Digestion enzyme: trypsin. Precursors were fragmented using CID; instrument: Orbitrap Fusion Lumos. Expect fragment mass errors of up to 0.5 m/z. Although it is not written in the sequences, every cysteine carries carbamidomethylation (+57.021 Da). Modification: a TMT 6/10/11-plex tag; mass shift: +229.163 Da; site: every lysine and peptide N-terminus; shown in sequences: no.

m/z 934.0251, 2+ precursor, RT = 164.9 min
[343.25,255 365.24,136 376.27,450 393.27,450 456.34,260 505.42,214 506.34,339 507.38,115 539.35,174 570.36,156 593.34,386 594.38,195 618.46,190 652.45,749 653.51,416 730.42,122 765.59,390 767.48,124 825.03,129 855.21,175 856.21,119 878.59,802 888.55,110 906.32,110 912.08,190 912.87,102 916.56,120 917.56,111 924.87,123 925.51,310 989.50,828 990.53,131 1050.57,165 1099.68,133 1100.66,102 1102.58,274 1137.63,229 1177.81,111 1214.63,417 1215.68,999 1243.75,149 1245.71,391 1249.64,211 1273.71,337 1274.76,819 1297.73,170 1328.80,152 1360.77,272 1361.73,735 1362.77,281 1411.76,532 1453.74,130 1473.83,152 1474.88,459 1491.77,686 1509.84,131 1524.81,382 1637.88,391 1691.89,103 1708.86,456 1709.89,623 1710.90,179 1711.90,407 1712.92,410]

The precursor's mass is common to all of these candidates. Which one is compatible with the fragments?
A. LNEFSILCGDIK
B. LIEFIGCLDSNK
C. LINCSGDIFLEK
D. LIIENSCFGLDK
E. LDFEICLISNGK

C, namely LINCSGDIFLEK.

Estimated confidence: almost certain
Peak annotations: 376.27 is y1 | 505.42 is y2 | 618.46 is y3 | 765.59 is y4 | 878.59 is y5 | 1050.57 is y7 | 1137.63 is y8 | 1297.73 is y9 | 1411.76 is y10 | 1524.81 is y11 | 343.25 is b1 | 456.34 is b2 | 570.36 is b3 | 730.42 is b4 | 989.50 is b7 | 1102.58 is b8 | 1249.64 is b9 | 1362.77 is b10 | 1491.77 is b11 | 1473.83 is b11-18 | 925.51 is p-18^2 | 990.53 is b7 13C